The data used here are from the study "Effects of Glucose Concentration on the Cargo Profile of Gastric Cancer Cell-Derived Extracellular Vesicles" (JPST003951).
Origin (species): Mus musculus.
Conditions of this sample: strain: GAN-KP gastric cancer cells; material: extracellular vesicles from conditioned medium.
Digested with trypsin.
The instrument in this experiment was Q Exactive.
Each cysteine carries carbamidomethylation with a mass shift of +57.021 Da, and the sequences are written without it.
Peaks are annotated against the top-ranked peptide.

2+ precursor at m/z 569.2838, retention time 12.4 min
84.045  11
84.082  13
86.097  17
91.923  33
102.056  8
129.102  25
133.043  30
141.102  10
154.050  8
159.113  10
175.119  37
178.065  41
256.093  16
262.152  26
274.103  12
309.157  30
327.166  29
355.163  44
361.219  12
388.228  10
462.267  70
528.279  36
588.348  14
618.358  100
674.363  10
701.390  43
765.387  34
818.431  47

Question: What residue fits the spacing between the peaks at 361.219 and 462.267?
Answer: Between the peaks lies a gap of 101.048, matching threonine (T), for which the residue mass is 101.048.

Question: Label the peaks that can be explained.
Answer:
175.12,y1 +R
262.15,y2 +S
361.22,y3 +V
462.27,y4 +T
618.36,y6 +GV
765.39,y7 +M[Oxidation]
274.10,b3 +EGS
701.39,y7-CH4SO
256.09,b3-H2O
355.16,b4-H2O
102.06,a1
84.05,immonium E-H2O

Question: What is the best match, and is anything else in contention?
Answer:
#1 EGSVM[Oxidation]GVTVSR (prob. 99%)

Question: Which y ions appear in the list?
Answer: y1, y2, y3, y4, y6 and y7.

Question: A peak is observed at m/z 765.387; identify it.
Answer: The ion y7 accounts for m/z 765.387: the last 7 residues (MGVTVSR), charge 1+.